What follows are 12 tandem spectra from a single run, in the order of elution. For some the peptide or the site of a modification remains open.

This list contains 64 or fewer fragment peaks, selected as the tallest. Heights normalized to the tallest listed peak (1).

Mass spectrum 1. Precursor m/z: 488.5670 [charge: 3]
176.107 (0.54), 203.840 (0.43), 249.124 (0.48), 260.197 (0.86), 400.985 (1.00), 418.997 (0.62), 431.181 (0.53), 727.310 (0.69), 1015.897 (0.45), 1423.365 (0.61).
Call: NHTHQQDIDDLK
Conf.: 60%
Runners-up: something unlisted 40%
Fragment annotation: {"y(2)": 260.197, "b(7)^2+": 431.181}

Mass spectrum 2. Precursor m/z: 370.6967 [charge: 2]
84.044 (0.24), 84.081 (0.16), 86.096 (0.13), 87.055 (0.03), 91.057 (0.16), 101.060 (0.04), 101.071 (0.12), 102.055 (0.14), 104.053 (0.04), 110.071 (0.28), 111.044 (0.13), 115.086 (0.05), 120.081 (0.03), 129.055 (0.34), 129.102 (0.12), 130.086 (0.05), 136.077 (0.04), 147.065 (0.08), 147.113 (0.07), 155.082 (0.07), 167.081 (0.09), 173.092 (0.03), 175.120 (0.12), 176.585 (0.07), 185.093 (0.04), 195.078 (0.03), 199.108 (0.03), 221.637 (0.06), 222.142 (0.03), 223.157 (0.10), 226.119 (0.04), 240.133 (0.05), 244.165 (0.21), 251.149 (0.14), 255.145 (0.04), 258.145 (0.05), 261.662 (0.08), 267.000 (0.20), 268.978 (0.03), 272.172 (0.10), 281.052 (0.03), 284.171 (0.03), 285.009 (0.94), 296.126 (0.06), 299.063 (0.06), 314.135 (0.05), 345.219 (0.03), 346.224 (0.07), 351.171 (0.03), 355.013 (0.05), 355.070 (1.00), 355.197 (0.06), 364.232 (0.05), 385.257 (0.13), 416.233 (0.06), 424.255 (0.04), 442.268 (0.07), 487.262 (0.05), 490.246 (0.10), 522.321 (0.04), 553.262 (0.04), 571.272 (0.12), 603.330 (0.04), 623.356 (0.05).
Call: not identified

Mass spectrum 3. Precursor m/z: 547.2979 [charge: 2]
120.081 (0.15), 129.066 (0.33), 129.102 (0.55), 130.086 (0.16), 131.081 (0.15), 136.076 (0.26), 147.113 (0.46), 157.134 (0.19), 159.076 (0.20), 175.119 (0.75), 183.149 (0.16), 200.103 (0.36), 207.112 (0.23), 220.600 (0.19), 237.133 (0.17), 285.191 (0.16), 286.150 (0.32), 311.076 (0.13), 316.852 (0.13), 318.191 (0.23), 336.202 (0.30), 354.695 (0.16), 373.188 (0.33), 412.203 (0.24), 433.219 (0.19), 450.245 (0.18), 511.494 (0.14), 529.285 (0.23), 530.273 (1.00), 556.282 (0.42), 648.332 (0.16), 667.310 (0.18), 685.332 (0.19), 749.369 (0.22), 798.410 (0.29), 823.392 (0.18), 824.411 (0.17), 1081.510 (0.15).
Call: no confident match

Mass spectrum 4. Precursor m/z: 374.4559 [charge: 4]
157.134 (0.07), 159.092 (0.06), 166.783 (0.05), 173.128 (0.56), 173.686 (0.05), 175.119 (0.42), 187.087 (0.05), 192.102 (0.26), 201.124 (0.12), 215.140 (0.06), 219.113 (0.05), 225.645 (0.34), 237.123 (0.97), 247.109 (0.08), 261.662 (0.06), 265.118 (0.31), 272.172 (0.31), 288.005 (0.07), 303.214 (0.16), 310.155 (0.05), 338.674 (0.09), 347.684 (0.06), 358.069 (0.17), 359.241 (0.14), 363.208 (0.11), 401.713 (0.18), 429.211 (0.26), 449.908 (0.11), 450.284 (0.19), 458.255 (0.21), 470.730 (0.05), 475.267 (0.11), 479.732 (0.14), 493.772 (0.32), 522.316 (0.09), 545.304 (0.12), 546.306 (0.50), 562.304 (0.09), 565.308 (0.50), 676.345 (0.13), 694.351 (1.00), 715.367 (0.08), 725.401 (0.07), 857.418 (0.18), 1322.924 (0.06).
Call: none found

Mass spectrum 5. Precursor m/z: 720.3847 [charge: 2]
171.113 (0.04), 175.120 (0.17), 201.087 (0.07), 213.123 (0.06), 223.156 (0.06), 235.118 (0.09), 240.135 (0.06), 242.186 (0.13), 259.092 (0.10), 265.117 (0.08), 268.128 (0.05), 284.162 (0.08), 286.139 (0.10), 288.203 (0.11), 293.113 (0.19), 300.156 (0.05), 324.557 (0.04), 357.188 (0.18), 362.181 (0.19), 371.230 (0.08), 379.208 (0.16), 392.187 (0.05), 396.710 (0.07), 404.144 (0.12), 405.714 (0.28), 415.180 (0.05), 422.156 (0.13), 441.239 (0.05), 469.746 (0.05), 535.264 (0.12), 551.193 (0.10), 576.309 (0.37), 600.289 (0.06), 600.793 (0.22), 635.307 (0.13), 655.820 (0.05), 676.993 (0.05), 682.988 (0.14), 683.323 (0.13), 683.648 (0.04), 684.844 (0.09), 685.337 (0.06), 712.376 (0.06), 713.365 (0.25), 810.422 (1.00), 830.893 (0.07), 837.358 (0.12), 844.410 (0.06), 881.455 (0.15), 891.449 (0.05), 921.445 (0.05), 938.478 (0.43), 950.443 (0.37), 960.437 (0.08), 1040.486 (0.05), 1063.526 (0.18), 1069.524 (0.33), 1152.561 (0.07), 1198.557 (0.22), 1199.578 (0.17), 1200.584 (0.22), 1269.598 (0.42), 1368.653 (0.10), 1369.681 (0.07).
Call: (+42.01)-AVAVGRPSNEELR
Conf.: 35%
Runners-up: something unlisted 65%
Fragment annotation: {"y(1)": 175.120, "b(2)": 213.123, "b(3)": 284.162, "y(2)": 288.203, "y(7)": 844.410, "b(11)": 1152.561}
Likely also present: IKEEYEVAEMGAPHGSASVR, charge 3, m/z 720.69; its peaks: b(2) 242.186, b(3) 371.230, y(6) 576.309, y(7) 713.365, y(8) 810.422, y(9) 881.455, b(7) 891.449, y(10) 938.478, y(11) 1069.524, y(12) 1198.557, y(13) 1269.598

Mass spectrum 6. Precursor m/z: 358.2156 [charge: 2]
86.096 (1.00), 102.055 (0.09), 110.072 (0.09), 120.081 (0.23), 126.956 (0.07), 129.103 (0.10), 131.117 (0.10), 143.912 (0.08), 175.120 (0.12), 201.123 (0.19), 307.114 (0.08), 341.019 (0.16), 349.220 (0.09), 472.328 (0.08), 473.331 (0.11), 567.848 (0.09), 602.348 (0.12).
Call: unknown

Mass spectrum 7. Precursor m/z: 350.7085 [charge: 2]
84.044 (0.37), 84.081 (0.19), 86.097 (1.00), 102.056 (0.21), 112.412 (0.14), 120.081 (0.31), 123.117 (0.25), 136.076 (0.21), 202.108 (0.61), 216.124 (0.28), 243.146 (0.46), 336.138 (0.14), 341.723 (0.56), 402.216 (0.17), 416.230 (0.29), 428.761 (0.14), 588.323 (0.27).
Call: KVGGPSR
Conf.: 40%
Runners-up: something unlisted 60%
Fragment annotation: {"imm(K-NH3)": 84.081, "y(4)": 416.230}

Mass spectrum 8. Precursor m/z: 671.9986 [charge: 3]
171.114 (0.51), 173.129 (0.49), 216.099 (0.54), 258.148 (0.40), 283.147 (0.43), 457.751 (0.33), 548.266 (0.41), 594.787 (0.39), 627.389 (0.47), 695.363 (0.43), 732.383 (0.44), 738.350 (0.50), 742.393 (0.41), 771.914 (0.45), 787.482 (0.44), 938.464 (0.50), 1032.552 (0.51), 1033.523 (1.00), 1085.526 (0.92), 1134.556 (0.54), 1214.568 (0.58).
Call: no peptide assigned

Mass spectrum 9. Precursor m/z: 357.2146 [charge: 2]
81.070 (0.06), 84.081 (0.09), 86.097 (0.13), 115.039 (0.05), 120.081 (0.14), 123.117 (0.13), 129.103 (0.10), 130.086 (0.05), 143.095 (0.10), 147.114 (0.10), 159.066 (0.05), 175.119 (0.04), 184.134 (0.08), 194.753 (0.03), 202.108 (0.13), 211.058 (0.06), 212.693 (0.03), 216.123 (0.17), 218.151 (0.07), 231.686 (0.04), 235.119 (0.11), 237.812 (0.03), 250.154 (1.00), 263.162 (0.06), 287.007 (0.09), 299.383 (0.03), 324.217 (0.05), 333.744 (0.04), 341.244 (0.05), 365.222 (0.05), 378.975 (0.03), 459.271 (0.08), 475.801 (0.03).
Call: no reliable match

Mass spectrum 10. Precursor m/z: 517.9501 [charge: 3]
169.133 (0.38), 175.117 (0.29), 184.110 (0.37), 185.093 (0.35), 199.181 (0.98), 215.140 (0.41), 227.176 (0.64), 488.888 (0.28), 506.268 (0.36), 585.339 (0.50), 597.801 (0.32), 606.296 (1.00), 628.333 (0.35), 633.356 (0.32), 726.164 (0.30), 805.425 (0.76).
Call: not identified

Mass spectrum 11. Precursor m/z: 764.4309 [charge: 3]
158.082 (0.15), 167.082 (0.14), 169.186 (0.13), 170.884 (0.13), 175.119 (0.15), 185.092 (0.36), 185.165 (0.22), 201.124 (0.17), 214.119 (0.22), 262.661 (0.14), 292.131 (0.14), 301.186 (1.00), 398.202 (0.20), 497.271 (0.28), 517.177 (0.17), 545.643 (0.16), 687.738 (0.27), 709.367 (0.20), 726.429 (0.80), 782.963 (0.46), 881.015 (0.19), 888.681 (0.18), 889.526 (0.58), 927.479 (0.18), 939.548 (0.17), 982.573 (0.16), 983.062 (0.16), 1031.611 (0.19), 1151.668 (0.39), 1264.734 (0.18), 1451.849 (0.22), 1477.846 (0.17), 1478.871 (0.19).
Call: ETPSVNVIPLPRPSDFIKPGK
Conf.: 90%
Intensity explained: 58%
Source protein: Mast cell protease 4 (Mcpt4, P21812)
Organism: Mus musculus
Order taken from the database: E1-T2, S4-V5, N6-V7, P9-K18, P19-K21
Fragment annotation: {"int(PS-H2O)": 167.082, "int(PS)": 185.092, "int(VN)": 214.119, "y(3)": 301.186, "int(PSVNV)": 497.271, "y(19)^3+": 687.738, "b(7)-H2O": 709.367, "y(13)^2+": 726.429, "y(14)^2+": 782.963, "y(16)-NH3^2+": 881.015, "y(16)^2+": 889.526, "y(18)^2+": 982.573, "y(13)": 1451.849}

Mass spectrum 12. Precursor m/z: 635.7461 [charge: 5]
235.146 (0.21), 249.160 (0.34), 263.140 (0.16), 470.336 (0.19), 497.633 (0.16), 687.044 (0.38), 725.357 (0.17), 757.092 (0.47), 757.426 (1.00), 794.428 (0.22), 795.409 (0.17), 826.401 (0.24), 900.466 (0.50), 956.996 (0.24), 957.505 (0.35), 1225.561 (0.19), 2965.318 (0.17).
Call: no peptide assigned

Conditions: Derived from Mus musculus. Digestion of the proteins employed trypsin. Tandem mass spectra were obtained on Orbitrap Exploris 480 by means of HCD fragmentation.